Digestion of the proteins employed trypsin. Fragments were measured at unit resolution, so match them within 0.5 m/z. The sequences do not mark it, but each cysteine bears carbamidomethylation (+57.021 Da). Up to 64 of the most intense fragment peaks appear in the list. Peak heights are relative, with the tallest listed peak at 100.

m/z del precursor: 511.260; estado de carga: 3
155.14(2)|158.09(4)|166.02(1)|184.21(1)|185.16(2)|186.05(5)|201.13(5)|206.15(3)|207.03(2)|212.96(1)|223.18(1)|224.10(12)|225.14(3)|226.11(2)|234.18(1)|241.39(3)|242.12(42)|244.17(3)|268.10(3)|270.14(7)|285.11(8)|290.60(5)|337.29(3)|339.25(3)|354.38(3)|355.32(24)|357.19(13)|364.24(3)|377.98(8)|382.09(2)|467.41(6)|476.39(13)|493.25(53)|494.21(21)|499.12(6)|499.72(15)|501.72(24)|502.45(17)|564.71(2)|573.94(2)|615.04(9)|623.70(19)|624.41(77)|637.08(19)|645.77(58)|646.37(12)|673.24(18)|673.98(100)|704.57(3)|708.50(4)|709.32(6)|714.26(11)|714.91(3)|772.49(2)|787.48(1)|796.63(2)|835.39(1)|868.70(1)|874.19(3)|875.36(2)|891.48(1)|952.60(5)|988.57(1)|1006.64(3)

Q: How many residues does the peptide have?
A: 14 residues long.

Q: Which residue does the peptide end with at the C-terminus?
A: Lysine [K].

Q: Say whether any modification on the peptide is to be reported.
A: Reportable modification: yes; a heavy SILAC label on K7, a heavy SILAC label on K11 and a heavy SILAC label on K14.

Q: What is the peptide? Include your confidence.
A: NAVTEDK(+8)ADSK(+8)DSK(+8)
Probability: 99%
Alternative assignments: -

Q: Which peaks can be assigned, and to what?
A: 155.14 (y1), 158.09 (a2), 186.05 (b2), 224.10 (y2-H2O), 242.12 (y2), 268.10 (b3-NH3), 285.11 (b3), 290.60 (y5++), 357.19 (y3), 476.39 (y4-NH3 or b9++), 493.25 (y4), 494.21 (y4 isotope), 624.41 (y11++), 645.77 (b12++), 673.98 (y12++), 709.32 (y13++), 952.60 (b9)

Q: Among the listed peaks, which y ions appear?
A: y1, y2, y3, y4, y5, y11, y12 and y13.

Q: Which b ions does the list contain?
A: b2, b3, b9 and b12.

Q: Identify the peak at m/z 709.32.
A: You are looking at y13++ at m/z 709.32, which corresponds to the last 13 residues (AVTEDKADSKDSK), charge 2+.

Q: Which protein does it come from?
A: Uncharacterized protein SAV0385 (SAV0385, P60854), residues 180 to 193.